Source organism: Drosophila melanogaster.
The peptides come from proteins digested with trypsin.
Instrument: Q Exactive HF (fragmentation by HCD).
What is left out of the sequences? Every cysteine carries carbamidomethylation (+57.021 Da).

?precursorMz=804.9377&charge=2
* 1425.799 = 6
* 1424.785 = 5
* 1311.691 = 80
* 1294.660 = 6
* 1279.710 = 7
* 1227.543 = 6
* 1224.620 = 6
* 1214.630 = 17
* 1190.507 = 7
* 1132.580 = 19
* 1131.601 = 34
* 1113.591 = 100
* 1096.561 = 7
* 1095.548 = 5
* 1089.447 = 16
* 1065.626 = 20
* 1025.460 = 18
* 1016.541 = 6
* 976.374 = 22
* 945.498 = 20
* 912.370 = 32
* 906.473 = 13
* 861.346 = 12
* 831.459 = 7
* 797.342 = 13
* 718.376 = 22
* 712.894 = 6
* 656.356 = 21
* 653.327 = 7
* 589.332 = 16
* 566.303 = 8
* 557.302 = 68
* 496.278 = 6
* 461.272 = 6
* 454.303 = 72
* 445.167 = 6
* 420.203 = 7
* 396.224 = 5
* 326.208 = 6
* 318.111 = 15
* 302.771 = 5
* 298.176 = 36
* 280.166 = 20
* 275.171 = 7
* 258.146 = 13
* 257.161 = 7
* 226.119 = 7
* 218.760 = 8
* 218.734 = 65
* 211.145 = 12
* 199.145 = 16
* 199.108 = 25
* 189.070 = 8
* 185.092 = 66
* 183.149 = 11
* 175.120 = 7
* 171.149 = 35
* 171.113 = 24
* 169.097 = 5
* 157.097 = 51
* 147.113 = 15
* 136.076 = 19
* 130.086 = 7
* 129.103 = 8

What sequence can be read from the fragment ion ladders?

Precursor: m/z 804.9377; charge: 2+; neutral mass: 1607.861 Da.

y series read C-terminus first; origin at water plus a proton (19.018):
y1 147.113: +128.095 = K
y2 275.171: +128.058 = Q
y4 461.272: +186.101 = a mass that would fit S + V
y5 589.332: +128.060 = Q
y6 718.376: +129.044 = E
y7 831.459: +113.083 = L/I
y8 945.498: +114.039 = N
y9 1016.541: +71.043 = A
y10 1113.591: +97.050 = P
y11 1214.630: +101.039 = T
y12 1311.691: +97.061 = P
y13 1424.785: +113.094 = L/I
How far from the last y ion to MH+? 184.08 = a mass that would fit P + S

Reading from the N-terminal end, the b series starts at a proton (1.007):
b2 185.092: +184.085 = a mass that would fit P + S
b3 298.176: +113.084 = L/I
b5 496.278: +198.102 = a mass that would fit P + T

What the steps support is [gap 184.085]LPTPANLEQ[gap 186.101]QK; they leave the rest open. Leu and Ile weigh the same, so both are written L.

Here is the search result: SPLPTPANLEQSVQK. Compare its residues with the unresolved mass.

- SP: calculated 184.085, observed 184.085
- SV: calculated 186.100, observed 186.101
Calculated mass 1607.852 Da; observed 1607.861 Da.

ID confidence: 0.99
Fragment assignments:
129.10,y1-H2O
130.09,y1-NH3
147.11,y1
157.10,a2
169.10,PA internal
171.11,PT-CO internal
183.15,PL-CO internal
185.09,b2
199.11,PT internal
211.15,PL internal
257.16,y2-H2O
258.15,y2-NH3
275.17,y2
280.17,b3-H2O
298.18,b3
396.22,PANL internal
461.27,y4
496.28,b5
557.30,y10++
589.33,y5
653.33,PANLEQ internal
656.36,y12++
712.89,y13++
718.38,y6
831.46,y7
945.50,y8
1016.54,y9
1096.56,y10-NH3
1113.59,y10
1214.63,y11
1294.66,y12-NH3
1311.69,y12
1424.79,y13
1425.80,y13 isotope
Likely also present: MGETTIDM(ox)MYGGMR/2 at m/z 804.83, with y1 175.12, b2 189.07, b3 318.11, y4 420.20, y7 861.35, y8 976.37, y10 1190.51